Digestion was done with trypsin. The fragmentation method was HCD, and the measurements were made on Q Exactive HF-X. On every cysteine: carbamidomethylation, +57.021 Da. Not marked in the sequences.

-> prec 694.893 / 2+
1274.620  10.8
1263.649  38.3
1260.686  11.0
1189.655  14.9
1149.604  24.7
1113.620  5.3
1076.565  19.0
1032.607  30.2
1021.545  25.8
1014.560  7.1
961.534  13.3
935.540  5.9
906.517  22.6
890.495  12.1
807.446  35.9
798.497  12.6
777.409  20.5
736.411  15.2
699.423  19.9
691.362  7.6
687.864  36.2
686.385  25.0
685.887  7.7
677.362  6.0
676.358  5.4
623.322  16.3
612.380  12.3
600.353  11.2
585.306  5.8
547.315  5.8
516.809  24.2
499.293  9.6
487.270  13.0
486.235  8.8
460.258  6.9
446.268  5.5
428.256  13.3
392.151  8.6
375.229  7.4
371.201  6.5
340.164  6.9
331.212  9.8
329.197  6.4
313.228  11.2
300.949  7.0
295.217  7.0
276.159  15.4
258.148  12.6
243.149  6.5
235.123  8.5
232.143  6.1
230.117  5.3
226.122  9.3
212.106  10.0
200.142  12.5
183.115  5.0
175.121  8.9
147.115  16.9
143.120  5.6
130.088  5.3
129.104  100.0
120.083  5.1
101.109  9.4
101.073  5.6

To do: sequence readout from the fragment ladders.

A neutral mass of 1387.771 Da follows from the precursor at m/z 694.893 with charge 2+.

Take water plus a proton (19.018) as the start and read the y series from the C-terminus:
y1 147.115: +128.097 = K
y2 276.159: +129.044 = E
y3 375.229: +99.070 = V
y4 446.268: +71.039 = A
y5 547.315: +101.047 = T
y6 676.358: +129.043 = E
y7 777.409: +101.051 = T
y8 890.495: +113.086 = L/I
y9 961.534: +71.039 = A
y10 1076.565: +115.031 = D
y11 1189.655: +113.090 = L/I
y12 1260.686: +71.031 = A
Step from the final y ion to the whole peptide (MH+): 128.09 = K

Reading the b ions from the N-terminus, with a proton (1.007) as the start:
b2 200.142: +199.135 = maybe A + K; order not shown
b3 313.228: +113.086 = L/I
b4 428.256: +115.028 = D
b5 499.293: +71.037 = A
b6 612.380: +113.087 = L/I
b? 1014.560: +402.180 = a stretch of undetermined residues
b? 1113.620: +99.060 = V
From the last b ion up to MH+ less water: 257.15 = maybe E + K, or R + T; order not shown

It matches KAIDAITETAVEK, which is 1387.756 Da by calculation. The mass differences alone cannot distinguish L from I.

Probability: 99%
Fragment matches: 101.109 [a1], 129.104 [y1-H2O], 130.088 [y1-NH3], 147.115 [y1], 183.115 [b2-NH3], 200.142 [b2], 258.148 [y2-H2O], 276.159 [y2], 295.217 [b3-H2O], 313.228 [b3], 375.229 [y3], 428.256 [b4], 446.268 [y4], 499.293 [b5], 547.315 [y5], 612.380 [b6], 676.358 [y6], 685.887 [precursor-H2O 2+], 686.385 [precursor-NH3 2+], 777.409 [y7], 890.495 [y8], 961.534 [y9], 1014.560 [b10], 1076.565 [y10], 1113.620 [b11], 1189.655 [y11], 1260.686 [y12]